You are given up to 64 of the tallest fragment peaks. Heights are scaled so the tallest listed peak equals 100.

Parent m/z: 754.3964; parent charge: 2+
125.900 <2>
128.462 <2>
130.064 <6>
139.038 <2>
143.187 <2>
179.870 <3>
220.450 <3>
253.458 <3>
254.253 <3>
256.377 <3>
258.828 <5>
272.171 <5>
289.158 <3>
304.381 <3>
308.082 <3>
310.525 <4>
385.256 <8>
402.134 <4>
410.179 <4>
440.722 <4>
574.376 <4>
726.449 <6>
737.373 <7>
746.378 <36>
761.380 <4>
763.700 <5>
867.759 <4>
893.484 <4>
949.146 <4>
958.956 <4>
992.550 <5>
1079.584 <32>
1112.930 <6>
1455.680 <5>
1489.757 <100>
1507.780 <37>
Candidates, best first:
1. QSNVSEHLVEIPR, probability 0.90
Modified residues: none | Calculated mass: 1506.7791 Da | Mass error: -0.5 ppm | Explained intensity: 28% | Backbone bonds with an ion: 5 of 12 | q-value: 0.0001 | Neutral mass: 1506.778 Da | Order not shown by the fragments: Q1-V4, E6-H7, L8-E10, P12-R13
Assignments:
125.900 <2> (unknown)
128.462 <2> (unknown)
130.064 <6> (unknown)
139.038 <2> (unknown)
143.187 <2> (unknown)
179.870 <3> (unknown)
220.450 <3> (unknown)
253.458 <3> (unknown)
254.253 <3> (unknown)
256.377 <3> (unknown)
258.828 <5> (unknown)
272.171 <5> (y2)
289.158 <3> (unknown)
304.381 <3> (unknown)
308.082 <3> (unknown)
310.525 <4> (unknown)
385.256 <8> (y3)
402.134 <4> (unknown)
410.179 <4> (unknown)
440.722 <4> (unknown)
574.376 <4> (unknown)
726.449 <6> (y6)
737.373 <7> (unknown)
746.378 <36> (unknown)
761.380 <4> (unknown)
763.700 <5> (unknown)
867.759 <4> (unknown)
893.484 <4> (unknown)
949.146 <4> (unknown)
958.956 <4> (unknown)
992.550 <5> (y8)
1079.584 <32> (y9)
1112.930 <6> (unknown)
1455.680 <5> (unknown)
1489.757 <100> (unknown)
1507.780 <37> (precursor)

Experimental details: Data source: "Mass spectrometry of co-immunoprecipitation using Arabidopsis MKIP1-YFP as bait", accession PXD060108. The sample was sourced from Arabidopsis thaliana. Sample conditions: strain: Col-0; extract: anti-YFP co-immunoprecipitate. The protein sample was treated with trypsin for digestion. Acquisition was done on Q Exactive. Fragment m/z values are singly charged equivalents where a charge could be assigned, and as recorded otherwise.